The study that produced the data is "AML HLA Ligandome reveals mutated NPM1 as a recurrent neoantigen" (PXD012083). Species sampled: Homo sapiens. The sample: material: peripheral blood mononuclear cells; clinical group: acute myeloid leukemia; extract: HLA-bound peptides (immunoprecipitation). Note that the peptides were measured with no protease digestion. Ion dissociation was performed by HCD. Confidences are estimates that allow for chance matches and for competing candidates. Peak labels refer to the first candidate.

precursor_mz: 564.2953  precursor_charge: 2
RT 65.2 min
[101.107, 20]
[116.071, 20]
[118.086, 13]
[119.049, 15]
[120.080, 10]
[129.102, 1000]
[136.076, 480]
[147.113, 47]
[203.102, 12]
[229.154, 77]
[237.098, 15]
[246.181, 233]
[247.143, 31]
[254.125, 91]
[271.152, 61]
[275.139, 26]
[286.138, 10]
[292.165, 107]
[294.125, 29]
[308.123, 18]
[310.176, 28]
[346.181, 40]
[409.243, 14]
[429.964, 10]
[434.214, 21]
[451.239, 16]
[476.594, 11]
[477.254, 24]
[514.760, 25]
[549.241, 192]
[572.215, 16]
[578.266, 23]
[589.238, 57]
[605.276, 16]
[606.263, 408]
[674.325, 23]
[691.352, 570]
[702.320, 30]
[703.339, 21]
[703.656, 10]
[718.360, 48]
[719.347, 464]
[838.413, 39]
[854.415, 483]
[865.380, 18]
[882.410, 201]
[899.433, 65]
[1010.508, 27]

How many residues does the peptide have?
Residues: 9.

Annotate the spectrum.
| m/z | ion |
|---|---|
| 101.107 | immonium K |
| 118.086 | y_1 |
| 136.076 | immonium Y |
| 229.154 | y_2-NH3 |
| 246.181 | y_2 |
| 254.125 | b_2-NH3 |
| 271.152 | b_2 |
| 286.138 | internal-DGI |
| 292.165 | internal-YK |
| 409.243 | y_3 |
| 434.214 | b_3 |
| 549.241 | b_4 |
| 578.266 | a_5 |
| 589.238 | b_5-NH3 |
| 606.263 | b_5 |
| 691.352 | a_6 |
| 702.320 | b_6-NH3 |
| 719.347 | b_6 |
| 854.415 | a_7 |
| 865.380 | b_7-NH3 |
| 882.410 | b_7 |
| 1010.508 | b_8 |

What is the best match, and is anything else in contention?
NRYDGIYKV, probability 99%

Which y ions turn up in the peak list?
y1, y2 and y3.

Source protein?
E3 ubiquitin-protein ligase UHRF1 (UHRF1, Q96T88), residues 553 to 561; number of other genes with the same peptide: 1.